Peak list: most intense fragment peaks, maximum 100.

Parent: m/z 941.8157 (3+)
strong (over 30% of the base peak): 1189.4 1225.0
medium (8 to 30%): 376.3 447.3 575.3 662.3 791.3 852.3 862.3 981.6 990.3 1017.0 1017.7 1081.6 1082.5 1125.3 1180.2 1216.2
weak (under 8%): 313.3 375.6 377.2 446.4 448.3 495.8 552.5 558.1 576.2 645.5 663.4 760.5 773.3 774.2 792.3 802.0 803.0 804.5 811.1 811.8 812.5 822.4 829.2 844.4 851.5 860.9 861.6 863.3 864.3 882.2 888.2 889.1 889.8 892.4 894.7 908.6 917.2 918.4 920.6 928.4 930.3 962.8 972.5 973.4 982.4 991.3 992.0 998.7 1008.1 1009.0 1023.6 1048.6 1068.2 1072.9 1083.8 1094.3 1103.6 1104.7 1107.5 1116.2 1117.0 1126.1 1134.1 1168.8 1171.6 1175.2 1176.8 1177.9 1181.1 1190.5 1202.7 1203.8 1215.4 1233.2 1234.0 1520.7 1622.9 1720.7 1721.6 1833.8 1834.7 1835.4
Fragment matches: 376.3 is y1 +K[+229.1629], 447.3 is y2 +A, 575.3 is y3 +Q, 662.3 is y4 +S, 791.3 is y5 +E, 862.3 is y6 +A, 990.3 is y7 +Q, 1103.6 is y8 +I, 552.5 is y8++, 962.8 is y16++, 851.5 is y23+++, 1720.7 is b18, 860.9 is b18++, 917.2 is b19++ +I, 981.6 is b20++ +Q, 1017.0 is b21++ +A, 1081.6 is b22++ +E, 1125.3 is b23++ +S, 1189.4 is b24++ +Q, 1225.0 is b25++ +A, 773.3 is y5-H2O, 908.6 is b19-H2O++, 1008.1 is b21-H2O++, 1116.2 is b23-H2O++, 1180.2 is b24-H2O++, 852.3 is b18-H2O++ or b18-NH3++, 377.2 is y1 M+1, 448.3 is y2 M+1, 576.2 is y3 M+1, 663.4 is y4 M+1, 792.3 is y5 M+1, 863.3 is y6 M+1, 991.3 is y7 M+1, 1104.7 is y8 M+1, 1721.6 is b18 M+1
Possible peptides: {"ALSQAGEATAGHPEEATVIQAESQAK[+229.1629]": 0.99}
Modifications: a TMT 6/10/11-plex tag on K26
Calculated monoisotopic mass: 2822.4249 Da
Error: +0.1 ppm
Matched intensity: 74%
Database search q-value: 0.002
Species: Mus musculus
Measured neutral mass: 2822.425 Da
Residues the ladder does not order: A1-S3, Q4-A10, G11-V18

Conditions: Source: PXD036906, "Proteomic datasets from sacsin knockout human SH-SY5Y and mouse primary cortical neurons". The sample is from Mus musculus. Proteins were subjected to digestion with trypsin. Fragmentation = CID. Expect fragment mass errors of up to 0.5 m/z.